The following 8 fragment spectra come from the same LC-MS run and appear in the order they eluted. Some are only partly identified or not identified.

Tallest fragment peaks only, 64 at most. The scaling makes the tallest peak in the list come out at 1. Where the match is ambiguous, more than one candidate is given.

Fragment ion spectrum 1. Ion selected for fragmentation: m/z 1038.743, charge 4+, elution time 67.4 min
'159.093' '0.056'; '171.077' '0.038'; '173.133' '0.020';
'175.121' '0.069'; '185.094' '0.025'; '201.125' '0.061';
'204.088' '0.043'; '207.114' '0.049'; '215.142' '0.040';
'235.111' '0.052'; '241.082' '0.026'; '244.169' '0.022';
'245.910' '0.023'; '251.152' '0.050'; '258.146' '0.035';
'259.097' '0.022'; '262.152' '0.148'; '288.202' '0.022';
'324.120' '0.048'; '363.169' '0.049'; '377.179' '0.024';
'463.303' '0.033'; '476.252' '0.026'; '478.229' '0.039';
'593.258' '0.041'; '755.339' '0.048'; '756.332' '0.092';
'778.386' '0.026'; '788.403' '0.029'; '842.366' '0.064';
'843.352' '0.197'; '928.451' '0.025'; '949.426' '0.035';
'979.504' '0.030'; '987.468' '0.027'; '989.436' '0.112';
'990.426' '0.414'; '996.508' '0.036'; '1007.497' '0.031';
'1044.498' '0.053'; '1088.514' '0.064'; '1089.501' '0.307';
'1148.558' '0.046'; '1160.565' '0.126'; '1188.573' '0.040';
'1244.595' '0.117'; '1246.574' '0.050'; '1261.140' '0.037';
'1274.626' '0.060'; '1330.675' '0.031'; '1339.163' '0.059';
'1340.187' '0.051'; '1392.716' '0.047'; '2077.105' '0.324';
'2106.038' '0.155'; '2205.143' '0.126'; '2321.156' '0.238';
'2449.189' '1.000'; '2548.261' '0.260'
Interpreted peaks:
2449.189 b21
990.426 y8
1089.501 y9
2548.261 b22
843.352 y7
2106.038 b18
262.152 y2
2205.143 b19
1160.565 b10
756.332 y6
175.121 y1
1274.626 b22^2
1339.163 b23^2
235.111 b2
363.169 b3
207.114 a2
593.258 y5
1188.573 y10
478.229 y4
258.146 int TGV
476.252 b4
377.179 y3
Candidate: SFQLAVETFHQQHPQVIDVDEVEETGVVFSYN[Deamidated]TDSR [probable, 95%]

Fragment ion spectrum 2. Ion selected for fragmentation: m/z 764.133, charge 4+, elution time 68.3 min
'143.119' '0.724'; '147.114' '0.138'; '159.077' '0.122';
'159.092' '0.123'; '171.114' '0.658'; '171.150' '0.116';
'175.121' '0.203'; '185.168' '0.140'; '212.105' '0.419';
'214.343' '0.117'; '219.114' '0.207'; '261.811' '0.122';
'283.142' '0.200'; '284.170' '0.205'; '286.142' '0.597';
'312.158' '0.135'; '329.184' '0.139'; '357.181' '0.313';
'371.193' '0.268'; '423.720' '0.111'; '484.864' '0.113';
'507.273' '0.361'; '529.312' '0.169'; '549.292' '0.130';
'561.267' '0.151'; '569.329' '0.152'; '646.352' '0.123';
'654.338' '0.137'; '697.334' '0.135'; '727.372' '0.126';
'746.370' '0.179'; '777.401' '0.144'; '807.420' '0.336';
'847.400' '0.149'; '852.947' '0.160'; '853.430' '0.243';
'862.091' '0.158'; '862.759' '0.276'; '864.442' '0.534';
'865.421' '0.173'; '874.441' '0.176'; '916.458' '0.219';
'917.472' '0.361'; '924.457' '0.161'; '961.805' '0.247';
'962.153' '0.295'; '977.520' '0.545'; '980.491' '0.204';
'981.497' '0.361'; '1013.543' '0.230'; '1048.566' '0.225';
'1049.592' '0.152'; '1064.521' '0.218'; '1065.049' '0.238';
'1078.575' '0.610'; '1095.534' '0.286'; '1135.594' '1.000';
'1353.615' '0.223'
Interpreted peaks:
1135.594 y10
143.119 a2
171.114 b2
286.142 b3
977.520 y8
864.442 y7
212.105 int PN
357.181 b4
1095.534 b22^2
371.193 int ADAL
961.805 y27^3
1048.566 y9
1064.521 y19^2
284.170 y2
283.142 int PNA
862.091 y24^3
847.400 y7-17
777.401 y6
329.184 a4
147.114 y1
549.292 y4
159.077 int SA
423.720 y7-18^2
Candidate: VADALTNAVAHVDDMPNALSALSDLH[Carbamidomethyl]AHK [outside chance, 30%]; or VADALTNAVAHVDDMPNALSALSDLHAH[Carbamidomethyl]K [outside chance, 10%]
The peaks do not settle the modification site.

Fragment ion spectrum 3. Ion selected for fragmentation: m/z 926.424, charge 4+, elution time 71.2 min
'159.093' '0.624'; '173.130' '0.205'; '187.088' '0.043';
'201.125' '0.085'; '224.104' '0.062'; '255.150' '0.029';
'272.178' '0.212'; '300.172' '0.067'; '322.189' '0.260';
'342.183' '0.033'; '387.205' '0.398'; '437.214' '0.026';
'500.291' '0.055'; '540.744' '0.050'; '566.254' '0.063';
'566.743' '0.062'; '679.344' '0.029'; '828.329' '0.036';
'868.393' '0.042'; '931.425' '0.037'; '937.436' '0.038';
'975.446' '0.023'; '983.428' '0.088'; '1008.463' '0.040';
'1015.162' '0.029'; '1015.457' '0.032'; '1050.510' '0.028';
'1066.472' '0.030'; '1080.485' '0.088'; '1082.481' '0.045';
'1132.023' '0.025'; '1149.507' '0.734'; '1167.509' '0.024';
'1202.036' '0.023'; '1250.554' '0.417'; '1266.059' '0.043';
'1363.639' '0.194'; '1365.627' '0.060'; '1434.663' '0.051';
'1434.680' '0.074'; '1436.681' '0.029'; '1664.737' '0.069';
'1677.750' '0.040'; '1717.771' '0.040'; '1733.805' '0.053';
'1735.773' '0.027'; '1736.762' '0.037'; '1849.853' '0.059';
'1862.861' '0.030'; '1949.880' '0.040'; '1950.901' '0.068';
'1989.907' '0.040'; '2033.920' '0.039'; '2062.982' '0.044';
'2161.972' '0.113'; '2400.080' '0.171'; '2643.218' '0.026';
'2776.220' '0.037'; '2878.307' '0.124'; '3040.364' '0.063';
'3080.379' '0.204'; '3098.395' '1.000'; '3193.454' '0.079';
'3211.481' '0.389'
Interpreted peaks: none
Candidate: no peptide assigned

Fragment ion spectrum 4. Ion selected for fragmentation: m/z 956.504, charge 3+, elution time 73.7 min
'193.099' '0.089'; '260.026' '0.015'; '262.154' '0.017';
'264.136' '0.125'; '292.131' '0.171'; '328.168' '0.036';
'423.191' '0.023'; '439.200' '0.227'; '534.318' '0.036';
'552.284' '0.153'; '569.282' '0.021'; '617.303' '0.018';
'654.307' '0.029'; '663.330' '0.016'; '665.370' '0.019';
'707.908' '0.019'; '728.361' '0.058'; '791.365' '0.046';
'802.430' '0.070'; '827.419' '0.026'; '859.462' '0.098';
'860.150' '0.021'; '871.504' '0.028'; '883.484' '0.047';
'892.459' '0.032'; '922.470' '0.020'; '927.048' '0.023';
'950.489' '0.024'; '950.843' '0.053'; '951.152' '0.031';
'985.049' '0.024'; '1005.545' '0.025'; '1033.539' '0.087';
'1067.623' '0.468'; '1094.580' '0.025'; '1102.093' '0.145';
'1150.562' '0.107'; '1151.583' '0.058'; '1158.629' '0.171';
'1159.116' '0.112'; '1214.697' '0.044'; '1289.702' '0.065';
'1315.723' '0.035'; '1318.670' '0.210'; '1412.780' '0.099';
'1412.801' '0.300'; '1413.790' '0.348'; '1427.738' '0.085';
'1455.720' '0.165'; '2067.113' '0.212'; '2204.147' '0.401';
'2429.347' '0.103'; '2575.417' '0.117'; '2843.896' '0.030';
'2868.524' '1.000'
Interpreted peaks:
1067.623 y10
439.200 b3
1318.670 b11
292.131 b2
1158.629 y21^2
1455.720 b12
552.284 b4
1102.093 y20^2
264.136 a2
1150.562 b9
2429.347 y22
1412.780 y13
859.462 b7
193.099 a1
1033.539 y19^2
1427.738 a12
802.430 b6
728.361 b12^2
950.843 precursor-17^3
1214.697 y11
534.318 y10^2
1315.723 y12
871.504 y8
827.419 b14^2
950.489 precursor-18^3
665.370 b5
Candidate: [Carbamidomethyl]-YAFLLHGYQPAHPTFPVEVLINAGR [favoured, 70%]

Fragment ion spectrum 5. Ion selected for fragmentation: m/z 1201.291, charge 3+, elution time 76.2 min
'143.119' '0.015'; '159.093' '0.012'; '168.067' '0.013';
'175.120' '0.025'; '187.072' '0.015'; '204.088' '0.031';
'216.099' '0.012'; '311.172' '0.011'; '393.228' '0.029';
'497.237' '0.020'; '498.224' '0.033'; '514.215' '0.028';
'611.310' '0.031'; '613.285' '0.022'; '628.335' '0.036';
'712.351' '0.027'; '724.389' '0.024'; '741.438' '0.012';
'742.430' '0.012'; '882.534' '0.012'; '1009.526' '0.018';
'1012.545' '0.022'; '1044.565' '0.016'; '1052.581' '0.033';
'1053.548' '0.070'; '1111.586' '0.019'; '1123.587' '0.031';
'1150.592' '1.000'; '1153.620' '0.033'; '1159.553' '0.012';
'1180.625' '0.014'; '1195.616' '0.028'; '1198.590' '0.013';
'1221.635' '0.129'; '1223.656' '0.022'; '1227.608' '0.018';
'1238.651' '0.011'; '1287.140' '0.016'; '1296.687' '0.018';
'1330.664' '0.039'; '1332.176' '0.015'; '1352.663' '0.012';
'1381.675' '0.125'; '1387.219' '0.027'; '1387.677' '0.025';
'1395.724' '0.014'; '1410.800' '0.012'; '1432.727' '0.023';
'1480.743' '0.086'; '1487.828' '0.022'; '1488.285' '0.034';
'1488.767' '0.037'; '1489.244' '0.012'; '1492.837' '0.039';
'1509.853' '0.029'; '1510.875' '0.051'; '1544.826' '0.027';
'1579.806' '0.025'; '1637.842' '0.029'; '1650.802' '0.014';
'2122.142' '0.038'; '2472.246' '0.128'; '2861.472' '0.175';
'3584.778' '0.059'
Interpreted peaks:
1150.592 y10
2861.472 y27
1221.635 y11
1381.675 y12
1480.743 y13
1053.548 y9
1492.837 b15-17
2122.142 b21
628.335 b6
1052.581 b21-18^2
498.224 b5-17
611.310 y11^2
1509.853 b15
393.228 y3
1195.616 precursor-17^3
514.215 int PADTE
175.120 y1
1579.806 y14
724.389 b7-17
613.285 int PADTEV
497.237 b5-18
1287.140 y24-17^2
187.072 int GE
1180.625 b12-17
1410.800 b14
216.099 b2
311.172 y5^2
1238.651 y23^2
Candidate: QSLGELIGTLNAAK[Methyl]VPADTEVVC[Carbamidomethyl]APPTAYIDFAR [uncertain, 40%]

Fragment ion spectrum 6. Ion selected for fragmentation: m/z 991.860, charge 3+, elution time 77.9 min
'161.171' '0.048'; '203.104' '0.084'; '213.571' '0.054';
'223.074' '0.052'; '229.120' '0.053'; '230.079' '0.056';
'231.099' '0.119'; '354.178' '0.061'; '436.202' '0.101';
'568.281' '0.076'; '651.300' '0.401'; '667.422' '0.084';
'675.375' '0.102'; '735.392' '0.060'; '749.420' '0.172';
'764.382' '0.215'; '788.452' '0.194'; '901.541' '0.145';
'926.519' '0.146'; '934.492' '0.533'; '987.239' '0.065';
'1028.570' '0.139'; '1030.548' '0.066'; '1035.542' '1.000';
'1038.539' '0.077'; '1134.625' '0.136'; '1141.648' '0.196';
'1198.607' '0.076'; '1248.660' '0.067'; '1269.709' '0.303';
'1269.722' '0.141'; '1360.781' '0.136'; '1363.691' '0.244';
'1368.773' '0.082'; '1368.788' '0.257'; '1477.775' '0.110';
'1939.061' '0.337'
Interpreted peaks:
1035.542 y10
934.492 y9
651.300 y6
1939.061 b17
1269.709 b11
1363.691 y13
764.382 y7
1141.648 b10
749.420 b13^2
1028.570 b9
1134.625 y11
231.099 b2
436.202 y4
203.104 a2
1368.773 b12
1248.660 y12
230.079 int DN
229.120 int VE
Candidate: TELADKVTK[Acetyl]LQVELDNVTGLLSQSDSK [outside chance, 35%]; or TELADK[Acetyl]VTKLQVELDNVTGLLSQSDSK [outside chance, 5%]
The peaks do not settle the modification site.

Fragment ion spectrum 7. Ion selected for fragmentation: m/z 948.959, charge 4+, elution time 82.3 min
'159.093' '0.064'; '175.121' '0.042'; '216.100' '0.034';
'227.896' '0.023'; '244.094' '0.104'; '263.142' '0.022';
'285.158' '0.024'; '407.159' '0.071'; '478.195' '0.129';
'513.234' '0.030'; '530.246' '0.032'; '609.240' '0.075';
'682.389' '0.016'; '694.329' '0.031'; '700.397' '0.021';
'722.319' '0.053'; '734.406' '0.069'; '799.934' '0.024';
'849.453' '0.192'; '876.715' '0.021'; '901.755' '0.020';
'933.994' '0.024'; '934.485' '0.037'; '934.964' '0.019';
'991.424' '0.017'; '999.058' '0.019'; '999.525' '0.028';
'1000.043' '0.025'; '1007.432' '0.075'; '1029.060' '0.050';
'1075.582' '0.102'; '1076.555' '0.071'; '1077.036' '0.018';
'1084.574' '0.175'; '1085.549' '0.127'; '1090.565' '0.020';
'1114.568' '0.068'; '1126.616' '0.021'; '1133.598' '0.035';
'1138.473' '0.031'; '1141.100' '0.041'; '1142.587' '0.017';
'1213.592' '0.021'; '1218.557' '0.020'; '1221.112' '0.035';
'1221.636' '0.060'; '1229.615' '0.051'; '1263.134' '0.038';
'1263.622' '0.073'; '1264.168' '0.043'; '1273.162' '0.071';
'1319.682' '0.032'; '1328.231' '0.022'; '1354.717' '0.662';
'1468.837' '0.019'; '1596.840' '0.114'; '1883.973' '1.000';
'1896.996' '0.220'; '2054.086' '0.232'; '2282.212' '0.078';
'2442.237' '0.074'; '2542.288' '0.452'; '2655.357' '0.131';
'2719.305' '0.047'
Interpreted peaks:
1883.973 y15
1354.717 y11
2542.288 y21
2054.086 y17
849.453 y14^2
1084.574 y18^2
2655.357 y22
478.195 b4
1596.840 y13
244.094 b2
609.240 b5
1007.432 b9
407.159 b3
734.406 y12^2
159.093 immonium W
722.319 b6
175.121 y1
1141.100 y19^2
1263.134 y21-17^2
1221.112 y20^2
216.100 a2
1319.682 y22-17^2
1138.473 b10
694.329 a6
933.994 y15-17^2
285.158 int IGN
1126.616 y9
Candidate: NEYAMIGNNMITC[Carbamidomethyl]INGIWTELPMC[Carbamidomethyl]VATHQLK[Methyl]R [favoured, 80%]

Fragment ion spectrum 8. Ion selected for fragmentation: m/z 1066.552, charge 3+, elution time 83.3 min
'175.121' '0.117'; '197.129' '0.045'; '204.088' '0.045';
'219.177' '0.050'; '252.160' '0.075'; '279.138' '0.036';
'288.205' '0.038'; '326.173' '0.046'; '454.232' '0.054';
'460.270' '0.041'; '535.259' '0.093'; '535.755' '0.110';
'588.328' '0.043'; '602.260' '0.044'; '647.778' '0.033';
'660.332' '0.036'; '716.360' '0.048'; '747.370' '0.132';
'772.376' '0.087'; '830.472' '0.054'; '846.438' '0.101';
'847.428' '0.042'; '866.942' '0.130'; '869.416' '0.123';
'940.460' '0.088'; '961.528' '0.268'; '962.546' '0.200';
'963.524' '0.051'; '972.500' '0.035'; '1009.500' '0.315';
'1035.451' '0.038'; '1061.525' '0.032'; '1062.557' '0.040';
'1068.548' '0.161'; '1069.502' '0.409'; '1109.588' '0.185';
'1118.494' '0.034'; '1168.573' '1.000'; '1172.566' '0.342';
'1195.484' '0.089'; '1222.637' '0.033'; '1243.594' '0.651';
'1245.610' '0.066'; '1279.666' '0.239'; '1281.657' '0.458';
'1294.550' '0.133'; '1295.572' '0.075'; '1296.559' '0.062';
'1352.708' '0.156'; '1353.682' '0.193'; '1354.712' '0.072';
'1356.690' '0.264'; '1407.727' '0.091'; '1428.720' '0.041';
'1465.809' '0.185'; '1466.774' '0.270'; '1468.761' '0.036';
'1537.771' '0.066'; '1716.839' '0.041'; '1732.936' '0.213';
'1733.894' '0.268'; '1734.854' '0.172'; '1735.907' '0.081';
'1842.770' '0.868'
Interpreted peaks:
1168.573 b10
1281.657 b11
1069.502 b9
961.528 y7
1279.666 y10
1352.708 b12
866.942 y14^2
869.416 b7
175.121 y1
535.259 b9^2
1407.727 y11
940.460 b8
454.232 int PVEQ
326.173 int PVE
588.328 y4
460.270 y3
1222.637 y9
Candidate: SVH[Carbamidomethyl]PYEVAEVIALPVEQGNFPYLQWVR [outside chance, 35%]; or [Carbamidomethyl]-SVHPYEVAEVIALPVEQGNFPYLQWVR [outside chance, 25%]
The peaks do not settle the modification site.

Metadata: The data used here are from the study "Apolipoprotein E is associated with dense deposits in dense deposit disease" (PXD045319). Source species: Homo sapiens. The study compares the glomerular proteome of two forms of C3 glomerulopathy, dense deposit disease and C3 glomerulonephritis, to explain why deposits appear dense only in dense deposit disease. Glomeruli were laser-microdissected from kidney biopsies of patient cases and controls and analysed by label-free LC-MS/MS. Conditions of this sample: material: laser-microdissected glomeruli (FFPE kidney biopsy); clinical group: C3 glomerulonephritis. The digest was prepared with trypsin.